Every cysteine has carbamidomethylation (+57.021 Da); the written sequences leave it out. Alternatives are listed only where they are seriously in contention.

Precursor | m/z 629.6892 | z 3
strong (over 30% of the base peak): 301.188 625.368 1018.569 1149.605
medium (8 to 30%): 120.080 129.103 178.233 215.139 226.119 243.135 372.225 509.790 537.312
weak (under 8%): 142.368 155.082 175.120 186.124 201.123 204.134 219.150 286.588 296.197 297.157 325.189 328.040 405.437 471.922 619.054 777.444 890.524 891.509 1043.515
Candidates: {"LEALQHVVQMLPGAVPGK": 0.90}
Modified residues: none; Theoretical neutral mass: 1886.0448 Da; Precursor error: +0.5 ppm; Backbone bonds with an ion: 7 of 17; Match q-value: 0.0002; From protein: Synembryn-A isoform X1 (LOC113508191, A0A7E5X3J2); Protein's organism: Trichoplusia ni; Measured neutral mass: 1886.046 Da
Annotation:
| m/z | ion |
|---|---|
| 204.13 | y2+ |
| 301.19 | y3+ |
| 625.37 | y7+ |
| 243.14 | b2+ |
| 890.52 | b8+ |
| 1018.57 | b9+ |
| 509.79 | b9++ |
| 1149.61 | b10+ |
| 129.10 | y1-H2O+ |
| 186.12 | y2-H2O+ |
| 537.31 | b5-H2O+ |
| 215.14 | a2+ |
| 155.08 | int. PG |
| 226.12 | int. PGA |
| 325.19 | int. PGAV |

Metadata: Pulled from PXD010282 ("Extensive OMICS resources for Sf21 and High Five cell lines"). Organisms in this study: Spodoptera frugiperda and Trichoplusia ni. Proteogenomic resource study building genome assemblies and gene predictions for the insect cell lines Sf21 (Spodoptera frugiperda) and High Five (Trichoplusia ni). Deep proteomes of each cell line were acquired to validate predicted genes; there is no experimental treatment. The sample: strain: High Five; material: cells; extract: tryptic peptides, high pH reversed-phase prefractionated; method: MaxQuant Andromeda peak list, HCD FTMS. The digest was prepared with trypsin. These are deconvoluted peaks, so an ion of higher charge, the precursor included, can appear at its 1+ m/z.